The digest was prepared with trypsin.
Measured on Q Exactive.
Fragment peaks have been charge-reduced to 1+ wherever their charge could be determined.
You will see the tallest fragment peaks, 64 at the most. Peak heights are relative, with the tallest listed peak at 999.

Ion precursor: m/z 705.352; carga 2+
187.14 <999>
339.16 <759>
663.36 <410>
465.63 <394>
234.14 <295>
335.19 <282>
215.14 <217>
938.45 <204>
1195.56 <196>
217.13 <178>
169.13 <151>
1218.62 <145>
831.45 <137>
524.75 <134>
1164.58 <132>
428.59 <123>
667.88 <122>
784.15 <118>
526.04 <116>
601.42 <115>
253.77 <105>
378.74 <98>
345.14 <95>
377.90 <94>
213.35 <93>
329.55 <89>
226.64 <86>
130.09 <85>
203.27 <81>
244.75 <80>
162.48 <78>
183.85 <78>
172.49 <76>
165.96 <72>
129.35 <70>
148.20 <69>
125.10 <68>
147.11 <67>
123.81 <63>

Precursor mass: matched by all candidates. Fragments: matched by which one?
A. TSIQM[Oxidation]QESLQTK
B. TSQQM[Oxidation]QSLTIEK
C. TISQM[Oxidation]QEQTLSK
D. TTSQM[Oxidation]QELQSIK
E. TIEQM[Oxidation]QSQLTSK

Option E. b and y ions that find a matching peak: 1 for A, 1 for B, 4 for C, 1 for D and 7 for E.

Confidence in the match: 99%
Marked peaks:
* 130.09 = y1-NH3
* 147.11 = y1
* 187.14 = a2
* 215.14 = b2
* 234.14 = y2
* 335.19 = y3
* 524.75 = y9-H2O++
* 663.36 = y6
* 938.45 = y8
* 1195.56 = y10